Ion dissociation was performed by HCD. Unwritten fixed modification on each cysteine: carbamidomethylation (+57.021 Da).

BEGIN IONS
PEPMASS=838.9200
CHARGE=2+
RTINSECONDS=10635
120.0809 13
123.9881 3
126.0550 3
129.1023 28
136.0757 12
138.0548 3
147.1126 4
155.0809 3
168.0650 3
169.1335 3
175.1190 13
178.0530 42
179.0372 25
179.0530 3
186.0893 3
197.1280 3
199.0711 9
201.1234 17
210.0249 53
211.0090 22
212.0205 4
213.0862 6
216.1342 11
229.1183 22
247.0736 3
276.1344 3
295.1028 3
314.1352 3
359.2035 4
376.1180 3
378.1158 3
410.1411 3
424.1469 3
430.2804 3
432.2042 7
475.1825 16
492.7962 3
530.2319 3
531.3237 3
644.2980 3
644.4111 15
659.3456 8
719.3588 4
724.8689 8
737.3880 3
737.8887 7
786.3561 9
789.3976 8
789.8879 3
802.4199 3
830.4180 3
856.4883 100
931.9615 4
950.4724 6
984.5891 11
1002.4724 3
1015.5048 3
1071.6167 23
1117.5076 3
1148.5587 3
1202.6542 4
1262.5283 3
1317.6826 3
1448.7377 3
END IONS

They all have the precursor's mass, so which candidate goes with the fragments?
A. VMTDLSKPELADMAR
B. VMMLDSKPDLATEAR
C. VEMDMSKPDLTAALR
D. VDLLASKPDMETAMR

C, peptide VEMDMSKPDLTAALR. How many b and y ions match? 2 for A, 2 for B, 16 for C and 2 for D.

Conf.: 99%
Explained peaks: y8 856.4883; y10 1071.6167; b2 229.1183; a2 201.1234; b4 475.1825; y6 644.4111; y1 175.1190; y9 984.5891; int(SK) 216.1342; y13++ 724.8689; y12++ 659.3456; y14++ 789.3976; int(PD) 213.0862; y11 1202.6542; y9++ 492.7962; int(EMD) 376.1180; y12 1317.6826; y13 1448.7377; int(MD) 247.0736; precursor-NH3++ 830.4180; y4 430.2804; y5 531.3237; int(MDM) 378.1158